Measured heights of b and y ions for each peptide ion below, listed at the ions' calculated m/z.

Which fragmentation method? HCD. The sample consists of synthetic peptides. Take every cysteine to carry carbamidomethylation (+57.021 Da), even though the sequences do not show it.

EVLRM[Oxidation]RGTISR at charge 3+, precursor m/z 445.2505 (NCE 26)
175.119: 59 "y_1"
229.118: 29 "b_2"
262.151: 20 "y_2"
345.206: 17 "y_6^2"
375.235: 21 "y_3"
401.224: 82 "b_6^2"
418.724: 92 "y_7^2"
476.283: 25 "y_4"
533.304: 100 "y_5"
536.800: 40 "b_9^2"
580.316: 93 "b_10^2"

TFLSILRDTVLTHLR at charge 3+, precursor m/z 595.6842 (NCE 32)
175.119: 4 "y_1"
213.135: 1 "y_3^2"
249.123: 24 "b_2"
263.658: 1 "y_4^2"
288.203: 1 "y_2"
320.200: 1 "y_5^2"
362.207: 2 "b_3"
425.262: 2 "y_3"
526.310: 6 "y_4"
555.823: 2 "y_9^2"
612.365: 5 "y_10^2"
639.394: 8 "y_5"
668.907: 8 "y_11^2"
712.423: 60 "y_12^2"
738.462: 1 "y_6"
768.965: 100 "y_13^2"
842.499: 8 "y_14^2"
946.536: 1 "b_8"
954.537: 1 "y_8"
1047.583: 2 "b_9"
1146.652: 2 "b_10"

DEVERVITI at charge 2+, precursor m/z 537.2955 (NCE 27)
132.102: 25 "y_1"
233.150: 80 "y_2"
245.077: 52 "b_2"
315.148: 3 "b_5^2"
344.145: 5 "b_3"
346.234: 1 "y_3"
364.682: 7 "b_6^2"
415.261: 2 "y_7^2"
421.224: 2 "b_7^2"
471.748: 9 "b_8^2"
473.188: 1 "b_4"
601.403: 9 "y_5"
629.289: 15 "b_5"
728.357: 41 "b_6"
730.446: 39 "y_6"
829.514: 64 "y_7"
841.441: 100 "b_7"
942.489: 38 "b_8"

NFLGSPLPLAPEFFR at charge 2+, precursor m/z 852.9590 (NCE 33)
175.119: 5 "y_1"
262.119: 49 "b_2"
322.187: 3 "y_2"
375.203: 42 "b_3"
432.224: 6 "b_4"
469.256: 7 "y_3"
488.766: 18 "y_8^2"
519.256: 7 "b_5"
545.308: 1 "y_9^2"
593.835: 1 "y_10^2"
598.298: 3 "y_4"
616.309: 1 "b_6"
637.351: 1 "y_11^2"
695.351: 39 "y_5"
729.393: 3 "b_7"
766.388: 19 "y_6"
879.472: 6 "y_7"
976.525: 91 "y_8"
1010.567: 1 "b_10"
1089.609: 8 "y_9"
1186.662: 100 "y_10"
1273.694: 15 "y_11"
1330.715: 49 "y_12"
1443.799: 10 "y_13"

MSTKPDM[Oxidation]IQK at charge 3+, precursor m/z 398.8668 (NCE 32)
147.113: 33 "y_1"
219.080: 6 "b_2"
275.171: 13 "y_2"
374.189: 10 "y_6^2"
388.255: 8 "y_3"
438.236: 19 "y_7^2"
488.760: 2 "y_8^2"
532.276: 14 "y_9^2"
535.291: 13 "y_4"
650.318: 8 "y_5"
660.302: 1 "b_6"
747.371: 100 "y_6"
875.466: 6 "y_7"

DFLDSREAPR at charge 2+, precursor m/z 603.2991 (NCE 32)
175.119: 10 "y_1"
263.103: 17 "b_2"
272.172: 6 "y_2"
314.680: 2 "y_5^2"
343.209: 15 "y_3"
358.196: 100 "y_6^2"
376.187: 2 "b_3"
415.709: 5 "y_7^2"
432.198: 1 "b_7^2"
472.251: 9 "y_4"
491.214: 1 "b_4"
545.786: 97 "y_9^2"
578.246: 1 "b_5"
715.385: 1 "y_6"
734.347: 2 "b_6"
830.411: 2 "y_7"
863.389: 7 "b_7"
934.427: 8 "b_8"
943.496: 1 "y_8"
1031.479: 2 "b_9"

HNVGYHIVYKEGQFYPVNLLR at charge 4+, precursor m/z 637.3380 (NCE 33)
175.119: 9 "y_1"
252.109: 11 "b_2"
286.135: 1 "b_5^2"
288.203: 2 "y_2"
351.178: 3 "b_3"
354.664: 43 "b_6^2"
356.229: 25 "y_6^2"
401.287: 2 "y_3"
408.199: 4 "b_4"
411.206: 19 "b_7^2"
437.761: 4 "y_7^2"
447.563: 1 "b_11^3"
460.741: 13 "b_8^2"
466.570: 1 "b_12^3"
509.256: 1 "b_13^3"
515.330: 20 "y_4"
542.272: 5 "b_9^2"
558.279: 4 "b_14^3"
571.262: 19 "b_5"
606.320: 3 "b_10^2"
612.634: 2 "b_15^3"
614.398: 14 "y_5"
659.363: 1 "y_16^3"
670.841: 2 "b_11^2"
699.352: 2 "b_12^2"
708.321: 15 "b_6"
711.451: 100 "y_6"
732.404: 3 "y_12^2"
763.381: 3 "b_13^2"
813.936: 4 "y_13^2"
821.405: 4 "b_7"
836.915: 4 "b_14^2"
863.470: 4 "y_14^2"
874.515: 11 "y_7"
918.447: 2 "b_15^2"
920.012: 2 "y_15^2"
920.474: 6 "b_8"
1016.507: 1 "b_17^2"
1021.583: 5 "y_8"
1083.537: 3 "b_9"
1206.663: 2 "y_10"
1335.706: 2 "y_11"

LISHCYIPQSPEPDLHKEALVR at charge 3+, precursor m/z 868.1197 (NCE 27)
175.119: 12 "y_1"
227.175: 4 "b_2"
426.756: 6 "y_7^2"
451.266: 6 "b_4"
483.298: 18 "y_8^2"
587.351: 5 "y_5"
589.338: 41 "y_10^2"
600.298: 4 "b_10^2"
611.297: 5 "b_5"
702.386: 26 "y_12^2"
715.446: 6 "y_6"
745.902: 17 "y_13^2"
774.360: 17 "b_6"
852.505: 5 "y_7"
858.457: 100 "y_15^2"
887.444: 67 "b_7"
914.999: 5 "y_16^2"
996.531: 11 "y_17^2"
1076.546: 16 "y_18^2"
1112.556: 4 "b_9"
1177.669: 15 "y_10"
1188.592: 5 "y_20^2"
1199.588: 12 "b_10"

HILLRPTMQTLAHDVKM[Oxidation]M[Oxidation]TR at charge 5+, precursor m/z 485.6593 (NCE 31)
175.119: 19 "y_1"
212.105: 8 "y_3^2"
244.162: 5 "b_6^3"
251.150: 49 "b_2"
276.167: 9 "y_2"
317.213: 10 "b_5^2"
349.670: 9 "y_5^2"
350.500: 18 "y_8^3"
374.179: 9 "y_9^3"
397.894: 5 "b_10^3"
399.204: 20 "y_6^2"
416.264: 19 "b_7^2"
423.202: 17 "y_3"
456.717: 6 "y_7^2"
481.784: 58 "b_8^2"
525.247: 39 "y_8^2"
543.296: 27 "b_14^3"
545.813: 61 "b_9^2"
560.766: 54 "y_9^2"
576.319: 18 "b_15^3"
596.337: 100 "b_10^2"
617.308: 16 "y_10^2"
652.879: 14 "b_11^2"
667.831: 19 "y_11^2"
687.685: 15 "y_17^3"
688.398: 18 "b_12^2"
698.332: 8 "y_5"
725.380: 14 "y_18^3"

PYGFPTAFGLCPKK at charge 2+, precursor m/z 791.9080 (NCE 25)
147.113: 9 "y_1"
261.123: 24 "b_2"
318.145: 40 "b_3"
372.261: 12 "y_3"
465.213: 63 "b_4"
532.291: 6 "y_4"
559.805: 11 "y_10^2"
562.266: 2 "b_5"
633.339: 5 "y_11^2"
661.850: 12 "y_12^2"
663.314: 3 "b_6"
702.397: 10 "y_6"
734.351: 5 "b_7"
743.382: 10 "y_13^2"
849.465: 10 "y_7"
881.419: 3 "b_8"
920.502: 6 "y_8"
1021.550: 7 "y_9"
1051.525: 3 "b_10"
1118.603: 100 "y_10"
1211.555: 5 "b_11"
1265.671: 4 "y_11"
1322.693: 17 "y_12"
1485.756: 2 "y_13"

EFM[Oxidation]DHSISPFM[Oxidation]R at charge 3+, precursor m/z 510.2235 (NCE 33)
175.119: 11 "y_1"
235.115: 1 "y_3^2"
277.118: 1 "b_2"
283.641: 80 "y_4^2"
322.154: 11 "y_2"
327.157: 17 "y_5^2"
469.223: 36 "y_3"
495.745: 6 "y_8^2"
553.258: 6 "y_9^2"
566.276: 100 "y_4"
626.776: 13 "y_10^2"
653.308: 41 "y_5"
676.240: 2 "b_5"
700.310: 4 "y_11^2"
763.272: 3 "b_6"
766.392: 5 "y_6"
853.424: 7 "y_7"
876.356: 1 "b_7"
963.388: 1 "b_8"
1105.510: 1 "y_9"

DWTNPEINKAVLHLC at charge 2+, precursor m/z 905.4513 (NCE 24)
179.048: 6 "y_1"
292.133: 27 "y_2"
302.114: 44 "b_2"
403.161: 22 "b_3"
429.191: 59 "y_3"
517.204: 14 "b_4"
542.276: 31 "y_4"
585.283: 2 "b_10^2"
614.257: 2 "b_5"
634.817: 2 "b_11^2"
641.344: 9 "y_5"
647.353: 59 "y_11^2"
691.359: 3 "b_12^2"
704.374: 46 "y_12^2"
712.381: 14 "y_6"
743.299: 6 "b_6"
754.898: 54 "y_13^2"
759.889: 94 "b_13^2"
816.431: 100 "b_14^2"
840.476: 8 "y_7"
847.938: 52 "y_14^2"
856.384: 10 "b_7"
954.519: 23 "y_8"
970.427: 4 "b_8"
1067.603: 8 "y_9"
1098.521: 2 "b_9"
1169.559: 6 "b_10"
1196.646: 6 "y_10"
1268.627: 19 "b_11"
1293.698: 64 "y_11"
1381.711: 28 "b_12"
1407.741: 10 "y_12"
1508.789: 5 "y_13"
1518.770: 8 "b_13"

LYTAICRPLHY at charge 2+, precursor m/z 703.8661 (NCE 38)
182.081: 12 "y_1"
277.155: 47 "b_2"
319.140: 53 "y_2"
378.202: 20 "b_3"
432.224: 5 "y_3"
449.239: 5 "b_4"
479.750: 6 "y_7^2"
515.269: 3 "y_8^2"
529.277: 25 "y_4"
565.792: 11 "y_9^2"
647.324: 5 "y_10^2"
685.378: 14 "y_5"
845.409: 62 "y_6"
878.455: 4 "b_7"
958.493: 56 "y_7"
975.508: 12 "b_8"
1029.530: 63 "y_8"
1088.592: 12 "b_9"
1130.578: 100 "y_9"
1293.641: 16 "y_10"